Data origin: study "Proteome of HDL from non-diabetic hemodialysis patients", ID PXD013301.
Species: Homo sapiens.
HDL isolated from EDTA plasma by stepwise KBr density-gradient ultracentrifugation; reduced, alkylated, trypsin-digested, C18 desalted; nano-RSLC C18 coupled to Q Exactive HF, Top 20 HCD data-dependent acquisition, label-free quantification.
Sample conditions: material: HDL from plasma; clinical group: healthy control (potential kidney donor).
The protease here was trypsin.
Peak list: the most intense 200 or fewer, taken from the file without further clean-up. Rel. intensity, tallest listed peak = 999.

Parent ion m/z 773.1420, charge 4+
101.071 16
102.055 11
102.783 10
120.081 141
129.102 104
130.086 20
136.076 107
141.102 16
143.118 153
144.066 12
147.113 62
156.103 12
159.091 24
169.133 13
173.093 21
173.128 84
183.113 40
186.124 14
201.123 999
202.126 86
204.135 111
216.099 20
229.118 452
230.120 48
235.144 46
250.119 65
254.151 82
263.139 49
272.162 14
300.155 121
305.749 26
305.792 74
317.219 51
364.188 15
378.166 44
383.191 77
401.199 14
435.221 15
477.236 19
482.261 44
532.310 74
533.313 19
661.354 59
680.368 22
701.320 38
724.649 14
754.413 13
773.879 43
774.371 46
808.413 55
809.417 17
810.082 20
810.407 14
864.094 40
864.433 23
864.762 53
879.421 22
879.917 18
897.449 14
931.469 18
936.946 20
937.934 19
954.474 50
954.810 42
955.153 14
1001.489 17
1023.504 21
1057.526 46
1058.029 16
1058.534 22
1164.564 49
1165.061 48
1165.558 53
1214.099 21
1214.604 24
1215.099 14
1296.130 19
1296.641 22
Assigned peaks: y1 +K = 147.113, y2 +G = 204.135, y3 +L = 317.219, y6 +GSA = 532.310, y7 +E = 661.354, y8 +F = 808.413, y10 +SQ = 1023.504, y16²⁺ = 879.421, y17²⁺ +D = 936.946, y19²⁺ +LK = 1057.526, y21²⁺ +DV = 1164.564, y22²⁺ +V = 1214.099, y23³⁺ +Y = 864.094, y26³⁺ +ATV = 954.474, b2 +DL = 229.118, b3 +A = 300.155, b4 +T = 401.199, b21³⁺ = 810.407, y1-H2O = 129.102, y1-NH3 = 130.086, y2-H2O = 186.124, b4-H2O = 383.191, b5-H2O = 482.261, a2 = 201.123, a3 = 272.162, AT internal = 173.093, SQ internal = 216.099, VY-CO internal = 235.144, VY internal = 263.139, TVY internal = 364.188, YVD internal = 378.166, ATVY internal = 435.221, VYVD internal = 477.236, Imm-Q = 101.071, Imm-E = 102.055, Imm-F = 120.081, Imm-Y = 136.076, a2 iso1 = 202.126, b2 iso1 = 230.120, y6 iso1 = 533.313, y8 iso1 = 809.417, y23³⁺ iso1 = 864.433, y23³⁺ iso2 = 864.762, y16²⁺ iso1 = 879.917, y26³⁺ iso1 = 954.810, y26³⁺ iso2 = 955.153, y19²⁺ iso1 = 1058.029, y19²⁺ iso2 = 1058.534, y21²⁺ iso1 = 1165.061, y21²⁺ iso2 = 1165.558, y22²⁺ iso1 = 1214.604, y22²⁺ iso2 = 1215.099
Best match: DLATVYVDVLKDSGRD[+57.0215]YVSQFEGSALGK
Confidence in the match: possible, 60%
Other candidates: DLATVYVDVLKD[+57.0215]SGRDYVSQFEGSALGK (unlikely, 5%)
Observed mass: 3088.539 Da